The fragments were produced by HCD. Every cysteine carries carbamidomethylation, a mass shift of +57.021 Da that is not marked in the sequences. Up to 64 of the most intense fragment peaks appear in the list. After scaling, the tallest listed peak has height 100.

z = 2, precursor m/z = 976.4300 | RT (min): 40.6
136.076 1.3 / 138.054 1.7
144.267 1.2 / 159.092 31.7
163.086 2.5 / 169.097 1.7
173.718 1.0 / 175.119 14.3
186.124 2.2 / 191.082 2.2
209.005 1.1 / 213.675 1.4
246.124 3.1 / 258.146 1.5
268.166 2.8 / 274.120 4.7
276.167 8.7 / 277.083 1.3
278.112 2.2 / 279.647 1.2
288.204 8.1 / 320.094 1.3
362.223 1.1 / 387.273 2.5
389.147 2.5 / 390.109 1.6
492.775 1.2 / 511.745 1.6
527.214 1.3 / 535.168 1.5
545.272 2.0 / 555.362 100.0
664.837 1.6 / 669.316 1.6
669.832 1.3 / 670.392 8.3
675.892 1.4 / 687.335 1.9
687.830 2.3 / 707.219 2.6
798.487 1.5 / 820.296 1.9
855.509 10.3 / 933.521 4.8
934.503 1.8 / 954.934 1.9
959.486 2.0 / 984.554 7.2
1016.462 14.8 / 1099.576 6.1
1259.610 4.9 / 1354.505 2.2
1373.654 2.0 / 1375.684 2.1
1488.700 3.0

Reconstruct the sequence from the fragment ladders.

The uncharged mass of the precursor at m/z 976.4300 (2+) is 1950.845 Da.

y series, read from the C-terminus, beginning at water plus a proton (19.018):
y1 175.119: +156.101 = R
y2 288.204: +113.085 = L/I
y3 387.273: +99.069 = V
y5 555.362: +168.089 = a mass that would fit A + P
y6 670.392: +115.030 = D
y7 798.487: +128.095 = K
y8 855.509: +57.022 = G
y9 984.554: +129.045 = E
y10 1099.576: +115.022 = D
y11 1259.610: +160.034 = C(+57.02)
y12 1373.654: +114.044 = N
y13 1488.700: +115.046 = D
MH+ minus the last y ion: 463.15 = an unread stretch

Series: b; read from: N-terminus; start: a proton (1.007):
b1 191.082: +190.075 = F with the terminal +43.01
b2 278.112: +87.030 = S

Given the precursor mass, the b ion at 278.112 and the y ion at 1488.700 break bonds that are 186.05 apart: W

Sequence with mass gaps: (+43.01)-FSWDNCDEGKD[gap 168.089]VLR. L stands for leucine or isoleucine, which have the same mass.

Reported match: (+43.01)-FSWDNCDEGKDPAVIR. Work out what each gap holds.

168.089 = PA (calculated 168.090)
Whole peptide: calculated 1950.853 Da, measured 1950.845.

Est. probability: 99%
Interpreted peaks:
175.119 → y1
288.204 → y2
387.273 → y3
555.362 → y5
670.392 → y6
798.487 → y7
855.509 → y8
984.554 → y9
492.775 → y9^2+
1099.576 → y10
1259.610 → y11
1373.654 → y12
687.335 → y12^2+
1488.700 → y13
191.082 → b1
278.112 → b2
163.086 → a1
169.097 → int(PA)
186.124 → int(GK)
246.124 → int(SW-CO)
268.166 → int(PAV)
274.120 → int(SW)
389.147 → int(SWD)
390.109 → int(DNC)
159.092 → immonium W